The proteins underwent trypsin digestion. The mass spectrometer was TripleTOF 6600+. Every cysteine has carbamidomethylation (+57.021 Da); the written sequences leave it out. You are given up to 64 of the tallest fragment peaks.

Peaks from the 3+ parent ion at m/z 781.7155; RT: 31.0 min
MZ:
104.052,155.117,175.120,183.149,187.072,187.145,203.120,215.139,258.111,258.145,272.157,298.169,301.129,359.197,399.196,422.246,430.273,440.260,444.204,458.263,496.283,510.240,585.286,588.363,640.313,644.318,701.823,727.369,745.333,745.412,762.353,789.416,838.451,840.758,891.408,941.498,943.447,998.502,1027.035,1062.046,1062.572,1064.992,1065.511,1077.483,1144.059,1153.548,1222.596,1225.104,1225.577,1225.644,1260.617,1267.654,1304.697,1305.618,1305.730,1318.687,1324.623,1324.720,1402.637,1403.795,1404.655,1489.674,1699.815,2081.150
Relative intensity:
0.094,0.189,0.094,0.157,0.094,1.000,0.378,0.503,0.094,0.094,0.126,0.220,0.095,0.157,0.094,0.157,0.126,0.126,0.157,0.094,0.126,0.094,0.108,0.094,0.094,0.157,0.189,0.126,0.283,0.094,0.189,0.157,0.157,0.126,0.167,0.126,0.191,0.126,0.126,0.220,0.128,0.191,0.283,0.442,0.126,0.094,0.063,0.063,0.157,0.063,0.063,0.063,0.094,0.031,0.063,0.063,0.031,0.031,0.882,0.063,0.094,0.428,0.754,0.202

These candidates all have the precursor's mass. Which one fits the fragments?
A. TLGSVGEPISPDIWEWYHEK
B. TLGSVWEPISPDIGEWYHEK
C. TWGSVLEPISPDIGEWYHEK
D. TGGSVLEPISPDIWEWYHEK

Answer: A
b and y ions matched: 16 for A, 9 for B, 3 for C and 10 for D.

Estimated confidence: 99%
Matched peaks:
187.145: a2
1402.637: y10
1699.815: y13
215.139: b2
1077.483: y7
1489.674: y11
745.333: y11(2+)
1064.992: y18(2+)
943.447: y15(2+)
701.823: y10(2+)
762.353: y5
891.408: y6
359.197: b4
644.318: b7
272.157: b3
941.498: b10
301.129: int YH
187.072: int GE
258.145: y2-H2O
458.263: b5